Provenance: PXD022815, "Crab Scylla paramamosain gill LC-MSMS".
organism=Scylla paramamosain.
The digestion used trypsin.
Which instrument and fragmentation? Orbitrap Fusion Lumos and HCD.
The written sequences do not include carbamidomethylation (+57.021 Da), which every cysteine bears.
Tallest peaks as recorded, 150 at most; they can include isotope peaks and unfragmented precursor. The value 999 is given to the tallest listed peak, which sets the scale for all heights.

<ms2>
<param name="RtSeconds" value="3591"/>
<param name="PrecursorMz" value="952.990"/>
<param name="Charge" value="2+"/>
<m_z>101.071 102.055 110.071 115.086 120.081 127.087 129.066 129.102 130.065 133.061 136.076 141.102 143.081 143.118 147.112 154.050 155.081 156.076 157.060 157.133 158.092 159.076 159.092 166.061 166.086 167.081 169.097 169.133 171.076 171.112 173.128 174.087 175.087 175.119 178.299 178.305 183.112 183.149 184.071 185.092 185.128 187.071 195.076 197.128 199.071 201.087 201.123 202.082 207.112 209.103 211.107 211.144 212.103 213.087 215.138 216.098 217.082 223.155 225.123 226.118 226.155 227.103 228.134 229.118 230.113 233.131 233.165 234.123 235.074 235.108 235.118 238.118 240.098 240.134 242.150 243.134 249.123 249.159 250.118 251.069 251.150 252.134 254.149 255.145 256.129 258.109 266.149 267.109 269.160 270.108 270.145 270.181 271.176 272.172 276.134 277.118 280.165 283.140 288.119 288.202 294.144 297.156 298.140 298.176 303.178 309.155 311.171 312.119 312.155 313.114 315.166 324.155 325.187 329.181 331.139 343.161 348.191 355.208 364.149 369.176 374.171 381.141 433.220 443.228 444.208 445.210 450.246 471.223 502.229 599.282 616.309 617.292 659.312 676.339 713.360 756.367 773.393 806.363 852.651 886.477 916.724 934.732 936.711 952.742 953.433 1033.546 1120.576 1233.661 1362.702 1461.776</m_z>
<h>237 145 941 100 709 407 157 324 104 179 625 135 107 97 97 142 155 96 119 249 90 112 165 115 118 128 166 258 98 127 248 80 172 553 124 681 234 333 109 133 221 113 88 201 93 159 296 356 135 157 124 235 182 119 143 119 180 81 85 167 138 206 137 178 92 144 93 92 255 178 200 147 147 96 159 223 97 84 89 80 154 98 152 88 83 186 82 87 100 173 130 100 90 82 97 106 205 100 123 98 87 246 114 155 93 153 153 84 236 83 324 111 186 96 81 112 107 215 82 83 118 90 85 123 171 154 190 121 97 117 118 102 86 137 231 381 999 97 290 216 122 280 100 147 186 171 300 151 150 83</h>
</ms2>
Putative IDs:
#1 NSIEVELSFLPPEFQR: near certain, 99%
Monoisotopic mass: 1903.9680 Da; Matched intensity: 26%
Annotation: y1 = 175.119, y2 = 303.178, y3 = 450.246, y5 = 676.339, y6 = 773.393, y7 = 886.477, y8 = 1033.546, y9 = 1120.576, y10 = 1233.661, y11 = 1362.702, y12 = 1461.776, b2 = 202.082, b3 = 315.166, b4 = 444.208, y1-17 = 158.092, y3-17 = 433.220, y5-17 = 659.312, y6-17 = 756.367, b2-18 = 184.071, b3-18 = 297.156, b3-17 = 298.140, a2 = 174.087, internal PPE = 324.155, internal LSF = 348.191, internal PEF = 374.171, internal PPEF = 471.223, internal PEFQ = 502.229, internal PPEFQ = 599.282, imm. Q = 101.071, imm. E = 102.055, imm. F = 120.081